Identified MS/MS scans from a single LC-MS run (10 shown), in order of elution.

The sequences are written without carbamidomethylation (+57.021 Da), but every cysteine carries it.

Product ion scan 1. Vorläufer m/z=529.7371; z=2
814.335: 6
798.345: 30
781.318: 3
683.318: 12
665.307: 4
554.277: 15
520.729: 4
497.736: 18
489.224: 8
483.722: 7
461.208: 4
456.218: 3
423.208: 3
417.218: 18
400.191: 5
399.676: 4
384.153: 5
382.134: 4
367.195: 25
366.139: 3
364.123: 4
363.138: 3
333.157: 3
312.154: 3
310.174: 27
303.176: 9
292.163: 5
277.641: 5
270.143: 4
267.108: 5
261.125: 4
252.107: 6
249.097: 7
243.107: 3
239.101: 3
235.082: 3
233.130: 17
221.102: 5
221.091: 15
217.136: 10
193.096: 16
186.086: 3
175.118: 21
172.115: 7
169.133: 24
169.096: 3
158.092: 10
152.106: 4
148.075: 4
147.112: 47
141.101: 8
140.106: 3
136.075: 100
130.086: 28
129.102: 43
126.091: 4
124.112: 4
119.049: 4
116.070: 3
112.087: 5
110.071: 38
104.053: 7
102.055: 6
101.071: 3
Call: M(+15.99)IDEHNQR (confidence 0.99)
Chemical formula: C41H67N15O16S
Matched intensity: 36%
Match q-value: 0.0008
Annotation: 101.071 [imm(Q)], 102.055 [imm(E)], 104.053 [imm(M)], 110.071 [imm(H)], 112.087 [imm(R-NH3)], 158.092 [y1-NH3], 175.118 [y1], 233.130 [a2], 261.125 [b2], 277.641 [y4 2+], 303.176 [y2], 312.154 [b3-CH4SO], 333.157 [y5-H2O 2+], 364.123 [internal-DEH-H2O], 382.134 [internal-DEH], 399.676 [y6 2+], 400.191 [y3-NH3], 417.218 [y3], 456.218 [y7 2+], 497.736 [prec-CH4SO 2+], 520.729 [prec-H2O 2+], 554.277 [y4], 665.307 [y5-H2O], 683.318 [y5], 781.318 [y6-NH3], 798.345 [y6]

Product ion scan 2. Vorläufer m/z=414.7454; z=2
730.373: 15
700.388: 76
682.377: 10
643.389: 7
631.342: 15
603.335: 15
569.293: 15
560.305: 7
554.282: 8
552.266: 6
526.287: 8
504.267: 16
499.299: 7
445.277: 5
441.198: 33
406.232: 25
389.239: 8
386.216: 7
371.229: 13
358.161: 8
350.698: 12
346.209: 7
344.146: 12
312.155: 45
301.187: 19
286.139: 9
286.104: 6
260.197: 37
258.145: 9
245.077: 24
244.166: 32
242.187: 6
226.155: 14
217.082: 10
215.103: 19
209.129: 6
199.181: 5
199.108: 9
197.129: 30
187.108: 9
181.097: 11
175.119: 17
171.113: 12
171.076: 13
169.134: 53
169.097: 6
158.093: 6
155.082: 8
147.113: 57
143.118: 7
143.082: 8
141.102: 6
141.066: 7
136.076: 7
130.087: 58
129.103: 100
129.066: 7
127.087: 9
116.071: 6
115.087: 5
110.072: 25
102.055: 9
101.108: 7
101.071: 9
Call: KPVDELK (confidence 0.99)
Chemical formula: C37H65N9O12
Matched intensity: 55%
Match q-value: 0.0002
Protein match: Small ribosomal subunit protein RACK1 (bma-rack-1, A0A0K0IYK9)
Protein's organism: Brugia malayi
Annotation: 101.108 [a1], 102.055 [imm(E)], 129.103 [y1-H2O], 130.087 [y1-NH3], 147.113 [y1], 209.129 [b2-NH3], 226.155 [b2], 242.187 [y2-H2O], 260.197 [y2], 312.155 [internal-PVD], 344.146 [internal-VDE], 350.698 [y6 2+], 358.161 [internal-DEL], 371.229 [y3-H2O], 389.239 [y3], 406.232 [prec-NH3 2+], 441.198 [internal-PVDE], 504.267 [y4], 552.266 [b5-NH3], 554.282 [internal-PVDEL], 569.293 [b5], 603.335 [y5], 682.377 [b6], 700.388 [y6]

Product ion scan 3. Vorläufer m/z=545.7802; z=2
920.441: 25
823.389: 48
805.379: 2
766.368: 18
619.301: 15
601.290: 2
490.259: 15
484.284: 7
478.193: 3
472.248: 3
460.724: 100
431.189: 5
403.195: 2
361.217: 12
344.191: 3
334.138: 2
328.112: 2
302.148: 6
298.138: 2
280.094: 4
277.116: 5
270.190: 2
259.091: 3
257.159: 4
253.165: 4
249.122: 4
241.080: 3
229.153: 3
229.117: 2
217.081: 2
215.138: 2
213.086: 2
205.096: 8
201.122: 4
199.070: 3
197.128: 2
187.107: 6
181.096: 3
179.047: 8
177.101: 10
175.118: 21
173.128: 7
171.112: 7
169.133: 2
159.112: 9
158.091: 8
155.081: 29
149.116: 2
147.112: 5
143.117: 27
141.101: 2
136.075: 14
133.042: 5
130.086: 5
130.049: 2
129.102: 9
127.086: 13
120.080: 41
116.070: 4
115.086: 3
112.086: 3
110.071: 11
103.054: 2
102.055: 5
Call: AVPGFEESVR (confidence 0.99)
Chemical formula: C48H75N13O16
Matched intensity: 80%
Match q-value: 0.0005
Annotation: 102.055 [imm(E)], 112.086 [imm(R-NH3)], 120.080 [imm(F)], 127.086 [internal-PG-CO], 143.117 [a2], 155.081 [internal-PG], 158.091 [y1-NH3], 159.112 [internal-SV-CO], 169.133 [internal-VP-CO], 171.112 [b2], 175.118 [y1], 177.101 [internal-GF-CO], 187.107 [internal-SV], 197.128 [internal-VP], 199.070 [internal-ES-H2O], 205.096 [internal-GF], 217.081 [internal-ES], 241.080 [internal-EE-H2O], 249.122 [internal-FE-CO], 257.159 [y2-NH3], 259.091 [internal-EE], 277.116 [internal-FE], 302.148 [internal-PGF], 334.138 [internal-GFE], 344.191 [y3-NH3], 361.217 [y3], 403.195 [y7-H2O 2+], 431.189 [internal-PGFE], 460.724 [y8 2+], 472.248 [b5], 490.259 [y4], 601.290 [b6], 619.301 [y5], 766.368 [y6], 805.379 [y7-H2O], 823.389 [y7], 920.441 [y8]

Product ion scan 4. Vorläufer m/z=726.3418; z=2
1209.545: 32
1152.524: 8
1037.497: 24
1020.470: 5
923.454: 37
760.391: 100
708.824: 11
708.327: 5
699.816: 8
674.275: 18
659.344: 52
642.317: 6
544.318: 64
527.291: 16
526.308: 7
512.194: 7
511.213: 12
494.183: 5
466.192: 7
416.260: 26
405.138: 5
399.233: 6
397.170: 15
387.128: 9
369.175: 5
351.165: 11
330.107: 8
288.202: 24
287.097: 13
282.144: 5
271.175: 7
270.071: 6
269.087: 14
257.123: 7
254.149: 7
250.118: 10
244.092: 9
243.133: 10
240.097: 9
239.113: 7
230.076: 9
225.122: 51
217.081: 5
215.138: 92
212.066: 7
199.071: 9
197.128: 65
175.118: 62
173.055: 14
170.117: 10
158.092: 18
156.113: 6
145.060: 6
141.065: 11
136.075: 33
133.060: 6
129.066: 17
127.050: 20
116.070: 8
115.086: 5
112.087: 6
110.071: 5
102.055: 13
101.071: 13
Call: ELGDNYTDQQLR (confidence 0.99)
Chemical formula: C60H94N18O24
Matched intensity: 75%
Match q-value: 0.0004
Protein match: Citrate synthase (bma-cts-1, A0A0H5S3C9)
Protein's organism: Brugia malayi
Annotation: 101.071 [imm(Q)], 102.055 [a1], 112.087 [imm(R-NH3)], 136.075 [imm(Y)], 145.060 [internal-GD-CO], 158.092 [y1-NH3], 173.055 [internal-GD], 175.118 [y1], 199.071 [internal-TD-H2O], 215.138 [a2], 217.081 [internal-TD], 225.122 [b2-H2O], 230.076 [internal-DN], 243.133 [b2], 244.092 [internal-DQ], 257.123 [internal-QQ], 271.175 [y2-NH3], 282.144 [b3-H2O], 287.097 [internal-GDN], 288.202 [y2], 397.170 [b4-H2O], 399.233 [y3-NH3], 416.260 [y3], 494.183 [internal-DNYT], 511.213 [b5-H2O], 512.194 [b5-NH3], 526.308 [y4-H2O], 527.291 [y4-NH3], 544.318 [y4], 642.317 [y5-NH3], 659.344 [y5], 674.275 [b6-H2O], 760.391 [y6], 923.454 [y7], 1020.470 [y8-NH3], 1037.497 [y8], 1152.524 [y9], 1209.545 [y10]

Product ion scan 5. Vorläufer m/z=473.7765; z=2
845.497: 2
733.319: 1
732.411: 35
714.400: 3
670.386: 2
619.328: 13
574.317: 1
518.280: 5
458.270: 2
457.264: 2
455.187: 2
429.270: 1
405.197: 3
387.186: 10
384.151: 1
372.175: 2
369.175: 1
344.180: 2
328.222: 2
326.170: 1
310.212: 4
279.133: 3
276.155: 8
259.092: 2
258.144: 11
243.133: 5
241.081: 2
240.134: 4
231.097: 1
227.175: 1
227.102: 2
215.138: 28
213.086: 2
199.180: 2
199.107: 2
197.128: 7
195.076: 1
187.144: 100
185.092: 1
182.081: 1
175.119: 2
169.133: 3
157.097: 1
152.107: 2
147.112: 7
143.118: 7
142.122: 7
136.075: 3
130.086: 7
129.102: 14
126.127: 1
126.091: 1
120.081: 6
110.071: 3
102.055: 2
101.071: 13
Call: TLLTLEEK (confidence 0.99)
Chemical formula: C42H75N9O15
Matched intensity: 79%
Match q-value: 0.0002
Protein match: Small ribosomal subunit protein uS4 (bma-rps-9, A0A0K0J025)
Protein's organism: Brugia malayi
Annotation: 102.055 [imm(E)], 129.102 [y1-H2O], 130.086 [y1-NH3], 147.112 [y1], 187.144 [a2], 197.128 [b2-H2O], 199.180 [internal-LL-CO], 215.138 [b2], 227.175 [internal-LL], 231.097 [internal-EE-CO], 241.081 [internal-EE-H2O], 243.133 [internal-LE], 258.144 [y2-H2O], 259.092 [internal-EE], 276.155 [y2], 310.212 [b3-H2O], 326.170 [internal-TLE-H2O], 328.222 [b3], 344.180 [internal-TLE], 372.175 [internal-LEE], 387.186 [y3-H2O], 405.197 [y3], 429.270 [b4], 457.264 [internal-LTLE], 518.280 [y4], 619.328 [y5], 714.400 [y6-H2O], 732.411 [y6], 845.497 [y7]

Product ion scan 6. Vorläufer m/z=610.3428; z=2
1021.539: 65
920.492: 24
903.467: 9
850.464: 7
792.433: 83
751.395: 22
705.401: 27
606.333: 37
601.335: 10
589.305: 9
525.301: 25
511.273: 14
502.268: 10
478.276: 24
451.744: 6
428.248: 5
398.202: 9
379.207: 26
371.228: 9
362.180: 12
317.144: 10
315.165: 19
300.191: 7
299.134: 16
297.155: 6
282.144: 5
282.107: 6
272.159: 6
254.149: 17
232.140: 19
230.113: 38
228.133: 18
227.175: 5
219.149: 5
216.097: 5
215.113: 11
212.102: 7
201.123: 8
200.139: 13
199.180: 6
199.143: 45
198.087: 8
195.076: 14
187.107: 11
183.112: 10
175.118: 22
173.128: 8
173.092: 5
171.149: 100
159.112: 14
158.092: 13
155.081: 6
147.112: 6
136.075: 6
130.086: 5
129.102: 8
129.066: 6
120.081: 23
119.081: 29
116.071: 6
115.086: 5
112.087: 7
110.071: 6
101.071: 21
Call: VVTQSVQVFGR (confidence 0.99)
Chemical formula: C54H90N16O16
Matched intensity: 79%
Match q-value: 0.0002
Protein match: Small ribosomal subunit protein uS9 (bma-rps-16, A0A0J9XMG4)
Protein's organism: Brugia malayi
Annotation: 101.071 [imm(Q)], 112.087 [imm(R-NH3)], 120.081 [imm(F)], 158.092 [y1-NH3], 159.112 [internal-SV-CO], 171.149 [a2], 173.128 [internal-VT-CO], 175.118 [y1], 183.112 [internal-VT-H2O], 187.107 [internal-SV], 198.087 [internal-QS-H2O], 199.143 [b2], 200.139 [internal-VQ-CO], 201.123 [internal-VT], 212.102 [internal-TQ-H2O], 215.113 [y2-NH3], 216.097 [internal-QS], 228.133 [internal-VQ], 230.113 [internal-TQ], 232.140 [y2], 297.155 [internal-QSV-H2O], 299.134 [internal-TQS-H2O], 300.191 [b3], 315.165 [internal-QSV], 317.144 [internal-TQS], 362.180 [y3-NH3], 379.207 [y3], 428.248 [b4], 451.744 [y8-H2O 2+], 478.276 [y4], 502.268 [y9-H2O 2+], 511.273 [y9 2+], 589.305 [y5-NH3], 601.335 [prec-H2O 2+], 606.333 [y5], 705.401 [y6], 792.433 [y7], 903.467 [y8-NH3], 920.492 [y8], 1021.539 [y9]

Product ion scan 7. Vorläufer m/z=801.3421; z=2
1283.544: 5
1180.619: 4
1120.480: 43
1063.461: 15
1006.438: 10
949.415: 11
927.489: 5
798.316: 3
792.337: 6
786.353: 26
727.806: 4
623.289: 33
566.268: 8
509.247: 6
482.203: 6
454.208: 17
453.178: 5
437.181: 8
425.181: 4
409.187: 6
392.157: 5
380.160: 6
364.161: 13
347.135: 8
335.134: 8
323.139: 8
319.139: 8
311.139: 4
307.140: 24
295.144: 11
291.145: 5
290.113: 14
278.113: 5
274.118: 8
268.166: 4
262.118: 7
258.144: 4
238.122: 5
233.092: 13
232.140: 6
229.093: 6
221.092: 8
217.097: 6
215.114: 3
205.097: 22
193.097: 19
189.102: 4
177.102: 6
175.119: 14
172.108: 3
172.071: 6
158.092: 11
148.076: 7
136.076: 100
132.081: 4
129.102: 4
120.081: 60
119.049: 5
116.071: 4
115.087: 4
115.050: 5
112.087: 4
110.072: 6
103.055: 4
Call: FGGGYGGGYYGGGGYGR (confidence 0.99)
Chemical formula: C73H92N20O22
Matched intensity: 70%
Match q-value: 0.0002
Protein match: Bm8919 (Bm1_14275, A0A0K0JXH0)
Protein's organism: Brugia malayi
Annotation: 112.087 [imm(R-NH3)], 115.050 [internal-GG], 120.081 [imm(F)], 136.076 [imm(Y)], 158.092 [y1-NH3], 172.071 [internal-GGG], 175.119 [y1], 177.102 [a2], 193.097 [internal-GY-CO], 205.097 [b2], 215.114 [y2-NH3], 221.092 [internal-GY], 229.093 [internal-GGGG], 232.140 [y2], 262.118 [b3], 278.113 [internal-GGY], 291.145 [a4], 319.139 [b4], 335.134 [internal-GGGY], 454.208 [a5], 482.203 [b5], 509.247 [y5], 566.268 [y6], 623.289 [y7], 727.806 [y16 2+], 786.353 [y8], 792.337 [prec-H2O 2+], 798.316 [b9-H2O], 949.415 [y9], 1006.438 [y10], 1063.461 [y11], 1120.480 [y12], 1283.544 [y13]

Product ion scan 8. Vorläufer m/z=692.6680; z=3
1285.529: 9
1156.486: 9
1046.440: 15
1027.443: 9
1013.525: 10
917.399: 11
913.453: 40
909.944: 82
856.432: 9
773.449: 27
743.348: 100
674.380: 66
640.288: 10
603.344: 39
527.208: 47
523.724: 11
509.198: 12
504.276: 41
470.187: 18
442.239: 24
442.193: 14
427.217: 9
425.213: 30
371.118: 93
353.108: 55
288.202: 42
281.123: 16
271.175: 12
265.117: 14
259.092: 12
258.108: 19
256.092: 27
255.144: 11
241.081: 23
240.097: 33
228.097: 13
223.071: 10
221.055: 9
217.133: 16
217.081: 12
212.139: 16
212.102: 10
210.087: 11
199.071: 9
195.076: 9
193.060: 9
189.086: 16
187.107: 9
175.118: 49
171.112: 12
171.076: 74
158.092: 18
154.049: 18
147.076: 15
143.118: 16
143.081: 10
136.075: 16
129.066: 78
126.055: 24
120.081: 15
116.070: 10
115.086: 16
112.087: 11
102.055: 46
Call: EQPFREEEEEVAVSEIR (confidence 0.90)
Chemical formula: C88H138N24O34
Matched intensity: 36%
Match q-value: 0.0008
Annotation: 102.055 [a1], 112.087 [imm(R-NH3)], 120.081 [imm(F)], 158.092 [y1-NH3], 175.118 [y1], 240.097 [b2-H2O], 241.081 [b2-NH3], 258.108 [b2], 271.175 [y2-NH3], 288.202 [y2], 504.276 [y4], 603.344 [y5], 674.380 [y6], 773.449 [y7], 909.944 [y15 2+], 1013.525 [y9-H2O], 1027.443 [b8-H2O], 1156.486 [b9-H2O], 1285.529 [b10-H2O]

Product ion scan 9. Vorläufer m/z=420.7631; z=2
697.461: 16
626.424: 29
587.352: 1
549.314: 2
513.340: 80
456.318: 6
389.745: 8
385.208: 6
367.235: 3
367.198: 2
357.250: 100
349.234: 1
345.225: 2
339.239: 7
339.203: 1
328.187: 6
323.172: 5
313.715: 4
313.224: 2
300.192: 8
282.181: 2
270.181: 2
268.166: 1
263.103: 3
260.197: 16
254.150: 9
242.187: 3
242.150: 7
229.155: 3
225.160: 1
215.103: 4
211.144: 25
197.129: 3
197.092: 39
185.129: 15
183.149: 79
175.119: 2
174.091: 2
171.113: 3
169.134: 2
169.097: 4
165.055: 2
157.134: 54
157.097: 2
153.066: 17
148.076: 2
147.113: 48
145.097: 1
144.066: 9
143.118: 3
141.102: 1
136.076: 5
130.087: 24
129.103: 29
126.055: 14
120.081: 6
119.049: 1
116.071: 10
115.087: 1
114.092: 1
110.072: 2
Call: (+42.01)-TAIGVPIK (confidence 0.99)
Chemical formula: C39H69N9O11
Matched intensity: 88%
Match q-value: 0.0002
Annotation: 116.071 [a1], 129.103 [y1-H2O], 130.087 [y1-NH3], 143.118 [internal-IG-CO], 144.066 [b1], 147.113 [y1], 157.097 [internal-GV], 157.134 [internal-AI-CO], 169.134 [internal-VP-CO], 171.113 [internal-IG], 183.149 [internal-PI-CO], 185.129 [internal-AI], 197.092 [b2-H2O], 197.129 [internal-VP], 211.144 [internal-PI], 215.103 [b2], 242.150 [internal-AIG], 242.187 [y2-H2O], 254.150 [internal-GVP], 260.197 [y2], 270.181 [internal-IGV], 300.192 [a3], 313.715 [y6 2+], 328.187 [b3], 339.239 [y3-H2O], 349.234 [y7 2+], 357.250 [y3], 367.198 [b4-H2O], 367.235 [internal-IGVP], 385.208 [b4], 456.318 [y4], 513.340 [y5], 626.424 [y6], 697.461 [y7]

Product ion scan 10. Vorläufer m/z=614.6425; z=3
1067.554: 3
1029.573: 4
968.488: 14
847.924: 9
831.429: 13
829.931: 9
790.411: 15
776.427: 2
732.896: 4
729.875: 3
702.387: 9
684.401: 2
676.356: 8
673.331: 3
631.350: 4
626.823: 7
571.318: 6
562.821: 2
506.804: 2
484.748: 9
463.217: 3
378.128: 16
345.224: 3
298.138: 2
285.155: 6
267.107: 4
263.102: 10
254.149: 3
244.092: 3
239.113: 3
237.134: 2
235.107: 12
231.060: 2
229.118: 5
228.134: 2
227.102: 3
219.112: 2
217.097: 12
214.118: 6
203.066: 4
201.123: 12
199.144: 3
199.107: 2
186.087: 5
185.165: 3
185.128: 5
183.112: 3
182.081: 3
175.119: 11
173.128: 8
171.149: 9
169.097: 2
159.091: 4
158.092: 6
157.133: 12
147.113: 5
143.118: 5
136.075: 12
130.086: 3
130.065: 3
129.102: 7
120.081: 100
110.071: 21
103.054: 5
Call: FDDLVNAVHEATNAGIR (confidence 0.99)
Chemical formula: C79H124N24O27
Matched intensity: 67%
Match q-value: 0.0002
Protein match: Methionine aminopeptidase 2 (bma-map-2, A0A0H5SJL5)
Protein's organism: Brugia malayi
Annotation: 110.071 [imm(H)], 120.081 [imm(F)], 158.092 [y1-NH3], 175.119 [y1], 186.087 [internal-NA], 201.123 [internal-DL-CO], 203.066 [internal-DD-CO], 214.118 [internal-VN], 229.118 [internal-DL], 231.060 [internal-DD], 235.107 [a2], 237.134 [internal-VH], 239.113 [internal-HE-CO], 263.102 [b2], 267.107 [internal-HE], 285.155 [internal-VNA], 345.224 [y3], 378.128 [b3], 484.748 [y9 2+], 626.823 [y12 2+], 631.350 [y6], 676.356 [y13 2+], 702.387 [y7], 732.896 [y14 2+], 790.411 [y15 2+], 831.429 [y8], 847.924 [y16 2+], 968.488 [y9], 1067.554 [y10]

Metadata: Sample: Brugia malayi. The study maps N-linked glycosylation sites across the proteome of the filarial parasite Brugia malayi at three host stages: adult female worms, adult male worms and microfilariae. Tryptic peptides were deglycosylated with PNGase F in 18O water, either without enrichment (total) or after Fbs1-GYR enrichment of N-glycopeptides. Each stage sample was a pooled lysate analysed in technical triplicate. Sample conditions: material: microfilariae; time: microfilariae; treatment: PNGase F deglycosylation in 18O water; extract: total tryptic peptides (no enrichment). The protease used was trypsin. Which instrument and fragmentation? Q Exactive and HCD.